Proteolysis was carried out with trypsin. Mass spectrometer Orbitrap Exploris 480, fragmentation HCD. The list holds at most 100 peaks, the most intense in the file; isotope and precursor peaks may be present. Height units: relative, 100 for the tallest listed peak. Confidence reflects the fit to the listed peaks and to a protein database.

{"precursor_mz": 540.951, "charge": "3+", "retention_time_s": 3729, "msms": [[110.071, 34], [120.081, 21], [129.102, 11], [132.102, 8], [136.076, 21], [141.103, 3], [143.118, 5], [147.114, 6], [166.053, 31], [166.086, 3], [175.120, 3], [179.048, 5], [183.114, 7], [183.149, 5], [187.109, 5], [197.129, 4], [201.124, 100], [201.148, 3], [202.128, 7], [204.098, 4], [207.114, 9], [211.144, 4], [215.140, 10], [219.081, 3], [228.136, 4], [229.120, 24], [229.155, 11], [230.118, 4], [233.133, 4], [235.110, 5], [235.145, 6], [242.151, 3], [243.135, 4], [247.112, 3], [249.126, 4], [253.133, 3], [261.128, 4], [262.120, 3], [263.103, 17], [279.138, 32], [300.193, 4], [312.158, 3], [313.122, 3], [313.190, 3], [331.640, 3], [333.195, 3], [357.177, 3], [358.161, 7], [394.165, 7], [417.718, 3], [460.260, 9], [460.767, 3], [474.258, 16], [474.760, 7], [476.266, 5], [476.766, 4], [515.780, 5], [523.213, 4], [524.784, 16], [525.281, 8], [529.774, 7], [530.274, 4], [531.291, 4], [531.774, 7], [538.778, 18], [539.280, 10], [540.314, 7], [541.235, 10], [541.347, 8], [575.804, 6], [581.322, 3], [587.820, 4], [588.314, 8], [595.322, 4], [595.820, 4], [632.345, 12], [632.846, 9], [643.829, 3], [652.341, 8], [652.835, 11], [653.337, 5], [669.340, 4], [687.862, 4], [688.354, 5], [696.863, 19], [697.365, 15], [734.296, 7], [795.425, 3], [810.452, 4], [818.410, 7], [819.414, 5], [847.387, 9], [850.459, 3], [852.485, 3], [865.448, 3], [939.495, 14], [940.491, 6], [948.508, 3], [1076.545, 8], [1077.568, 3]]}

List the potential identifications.
- DLEIERPVAGSHINA: 0.99

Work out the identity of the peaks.
a(2) 201.12, imm(H) 110.07, b(2) 229.12, y(13)++ 696.86, y(13)++ M+1 697.37, y(12)++ 632.35, b(12)++ 652.84, y(12)++ M+1 632.85, a(2) M+1 202.13, b(3) 358.16, b(10)-H2O++ 531.77, y(11)++ 575.80, y(13)-NH3++ 688.35, b(12)++ M+1 653.34, y(7) 669.34, internal VAG 228.14, y(13)-H2O++ 687.86, y(2) 204.10, y(9) 865.45, b(12)-H2O++ 643.83

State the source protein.
Protein NDRG1a isoform X1 (ndrg1a, A0AC58HZ95), residues 233 to 247.

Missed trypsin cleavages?
The peptide contains none.

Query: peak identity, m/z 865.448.
m/z 865.448 = y(9); the last 9 residues (PVAGSHINA), charge 1+.

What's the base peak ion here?
That's a(2) at m/z 201.124, in other words the first 2 residues (DL), charge 1+, minus CO.